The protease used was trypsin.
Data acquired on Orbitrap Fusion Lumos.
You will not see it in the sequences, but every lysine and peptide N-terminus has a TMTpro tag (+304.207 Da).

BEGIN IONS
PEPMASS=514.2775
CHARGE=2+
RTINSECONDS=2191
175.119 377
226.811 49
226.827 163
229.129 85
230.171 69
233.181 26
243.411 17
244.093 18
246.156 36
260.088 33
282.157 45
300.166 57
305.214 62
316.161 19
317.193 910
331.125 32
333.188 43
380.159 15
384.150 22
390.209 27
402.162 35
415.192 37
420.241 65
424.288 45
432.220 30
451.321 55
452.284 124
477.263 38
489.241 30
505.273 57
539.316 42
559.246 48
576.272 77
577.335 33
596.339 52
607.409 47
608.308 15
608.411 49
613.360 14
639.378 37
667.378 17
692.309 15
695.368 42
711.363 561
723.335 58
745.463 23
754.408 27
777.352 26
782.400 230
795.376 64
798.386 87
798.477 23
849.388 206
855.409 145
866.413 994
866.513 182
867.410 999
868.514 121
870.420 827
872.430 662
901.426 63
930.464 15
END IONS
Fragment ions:
317.193 → y(3)
711.363 → b(4)
175.119 → y(1)
782.400 → b(5)
452.284 → b(1)
229.129 → y(2)-NH3
576.272 → y(6)
305.214 → whole tag
300.166 → y(3)-NH3
505.273 → p-H2O++
596.339 → b(3)
559.246 → y(6)-NH3
424.288 → a(1)
539.316 → b(2)
415.192 → y(4)-NH3
246.156 → y(2)
260.088 → int SGD
331.125 → int SGDA
432.220 → y(4)
489.241 → y(5)
754.408 → a(5)
244.093 → int GDA
Call: FSGDAAR 0.99
Mods: only the fixed ones
Molecular formula: C38[13C]7H71N11[15N]2O14
Monoisotopic mass: 1026.5419 Da